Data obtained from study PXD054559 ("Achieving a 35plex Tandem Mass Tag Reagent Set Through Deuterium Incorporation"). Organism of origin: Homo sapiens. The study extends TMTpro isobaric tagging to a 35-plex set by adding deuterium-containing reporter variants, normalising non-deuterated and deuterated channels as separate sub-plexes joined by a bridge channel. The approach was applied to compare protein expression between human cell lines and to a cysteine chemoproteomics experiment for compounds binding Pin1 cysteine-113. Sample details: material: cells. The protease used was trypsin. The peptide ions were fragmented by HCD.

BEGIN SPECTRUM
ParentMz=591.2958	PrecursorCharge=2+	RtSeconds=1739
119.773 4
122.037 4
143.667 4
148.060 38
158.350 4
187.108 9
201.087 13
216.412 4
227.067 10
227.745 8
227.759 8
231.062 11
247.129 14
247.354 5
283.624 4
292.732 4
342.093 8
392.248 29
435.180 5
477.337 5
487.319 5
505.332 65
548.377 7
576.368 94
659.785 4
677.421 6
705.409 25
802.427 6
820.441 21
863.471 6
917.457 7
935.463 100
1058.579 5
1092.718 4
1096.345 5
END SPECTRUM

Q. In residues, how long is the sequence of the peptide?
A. 8 amino acid residues.

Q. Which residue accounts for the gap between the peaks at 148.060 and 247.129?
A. Gap 99.069: valine (V), residue mass 99.068.

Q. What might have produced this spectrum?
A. [+304.2071]-SLAEDDVE (confidence 99%)

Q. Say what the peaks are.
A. 148.060 [y1]; 247.129 [y2]; 392.248 [b1]; 505.332 [b2]; 576.368 [b3]; 705.409 [b4]; 820.441 [b5]; 935.463 [b6]; 487.319 [b2-H2O]; 802.427 [b5-H2O]; 917.457 [b6-H2O]; 477.337 [a2]; 548.377 [a3]; 201.087 [int(AE)]; 231.062 [int(DD)]

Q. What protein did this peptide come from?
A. Mitochondrial import receptor subunit TOM20 homolog (TOMM20, Q15388), residues 138 to 145.

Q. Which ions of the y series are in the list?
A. y1 and y2.